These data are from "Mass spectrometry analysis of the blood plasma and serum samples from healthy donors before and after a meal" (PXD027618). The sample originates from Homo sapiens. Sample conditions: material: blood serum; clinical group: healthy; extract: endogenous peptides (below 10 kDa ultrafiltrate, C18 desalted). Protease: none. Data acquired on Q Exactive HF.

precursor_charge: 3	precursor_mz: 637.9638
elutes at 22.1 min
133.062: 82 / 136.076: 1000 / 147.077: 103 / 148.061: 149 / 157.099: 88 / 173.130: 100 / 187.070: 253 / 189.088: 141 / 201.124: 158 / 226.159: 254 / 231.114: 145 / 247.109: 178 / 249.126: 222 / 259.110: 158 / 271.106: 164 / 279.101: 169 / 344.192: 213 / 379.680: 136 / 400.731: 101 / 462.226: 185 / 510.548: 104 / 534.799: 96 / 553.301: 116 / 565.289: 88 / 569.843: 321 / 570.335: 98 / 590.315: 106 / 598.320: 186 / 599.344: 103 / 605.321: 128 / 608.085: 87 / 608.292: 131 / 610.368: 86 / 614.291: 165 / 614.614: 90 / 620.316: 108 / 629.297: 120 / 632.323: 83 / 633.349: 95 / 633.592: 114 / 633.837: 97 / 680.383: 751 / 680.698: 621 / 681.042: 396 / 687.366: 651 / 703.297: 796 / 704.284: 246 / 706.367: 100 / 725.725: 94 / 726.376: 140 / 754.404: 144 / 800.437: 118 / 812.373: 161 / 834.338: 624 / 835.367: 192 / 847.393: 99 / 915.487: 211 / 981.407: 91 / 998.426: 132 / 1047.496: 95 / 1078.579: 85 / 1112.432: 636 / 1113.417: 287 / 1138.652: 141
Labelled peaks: {"y4": 462.23, "y5 +K": 590.32, "y6 +P": 687.37, "y6^2": 344.19, "y7 +L": 800.44, "y7^2": 400.73, "y8 +D": 915.49, "y9 +Y": 1078.58, "b2 +ST": 189.09, "b7": 703.30, "b8 +M": 834.34, "b10 +YD": 1112.43, "y2-18": 187.07, "internal PKKED": 598.32, "Imm-Y": 136.08, "b10 iso1": 1113.42}
Putative peptide: STRGDADMYDLPKKEDA
Match probability: 0.99
Elemental formula: C79H126N22O31S
Calculated mass: 1910.8680 Da
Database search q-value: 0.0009
Protein: Emerin (EMD, P50402)
Species: Homo sapiens
Observed mass: 1910.870 Da
Residues the ladder does not order: S1-T2, R3-D7, K14-A17